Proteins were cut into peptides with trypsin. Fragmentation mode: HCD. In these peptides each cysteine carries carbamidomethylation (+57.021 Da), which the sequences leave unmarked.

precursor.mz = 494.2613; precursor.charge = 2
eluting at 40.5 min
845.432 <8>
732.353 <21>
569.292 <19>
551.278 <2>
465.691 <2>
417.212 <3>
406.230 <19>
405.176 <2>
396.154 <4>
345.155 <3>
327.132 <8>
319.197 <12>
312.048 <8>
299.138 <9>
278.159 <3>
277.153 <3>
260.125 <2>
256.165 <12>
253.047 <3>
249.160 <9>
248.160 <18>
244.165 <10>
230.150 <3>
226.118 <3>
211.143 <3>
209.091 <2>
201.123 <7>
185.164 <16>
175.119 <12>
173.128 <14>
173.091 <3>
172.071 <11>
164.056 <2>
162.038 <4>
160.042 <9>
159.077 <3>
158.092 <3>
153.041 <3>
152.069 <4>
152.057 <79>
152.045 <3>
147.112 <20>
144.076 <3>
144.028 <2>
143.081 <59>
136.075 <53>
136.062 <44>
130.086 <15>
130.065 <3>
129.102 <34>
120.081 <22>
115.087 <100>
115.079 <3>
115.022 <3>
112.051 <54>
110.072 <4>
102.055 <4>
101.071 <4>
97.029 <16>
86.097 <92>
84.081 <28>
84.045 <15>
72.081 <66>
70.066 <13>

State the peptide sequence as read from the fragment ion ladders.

The 2+ precursor at m/z 494.2613 corresponds to a neutral mass of 986.508 Da.

We read the y series from the C-terminus, starting from water plus a proton (19.018):
y1 147.112: +128.094 = K
y2 248.160: +101.048 = T
y3 319.197: +71.037 = A
y4 406.230: +87.033 = S
y5 569.292: +163.062 = Y
y6 732.353: +163.061 = Y
y7 845.432: +113.079 = L/I
MH+ exceeds the last y ion by 142.08, corresponding to perhaps A + A

Here is the b series, read from the N-terminus and starting from a proton (1.007):
b? 143.081: +142.074 = perhaps A + A
b? 256.165: +113.084 = L/I

That gives (142.074 Da)LYYSATK; these steps do not settle the rest. L stands for leucine or isoleucine, which have the same mass.

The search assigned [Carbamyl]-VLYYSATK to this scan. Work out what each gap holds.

142.074: [Carbamyl]-V, 142.074 by calculation
Its calculated mass is 986.507 Da, and the precursor gives 986.508.

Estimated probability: 0.99
Assignments:
115.09 → a1
86.10 → immonium L/I
72.08 → immonium V
143.08 → b1
136.08 → immonium Y
129.10 → y1-H2O
84.08 → immonium K-NH3
732.35 → y6
147.11 → y1
569.29 → y5
406.23 → y4
248.16 → y2
130.09 → y1-NH3
256.17 → b2
319.20 → y3
249.16 → internal LY-CO
299.14 → internal YY-CO
327.13 → internal YY
845.43 → y7
230.15 → y2-H2O
173.09 → internal AT
159.08 → internal SA
277.15 → internal LY
260.13 → internal SAT
551.28 → y5-H2O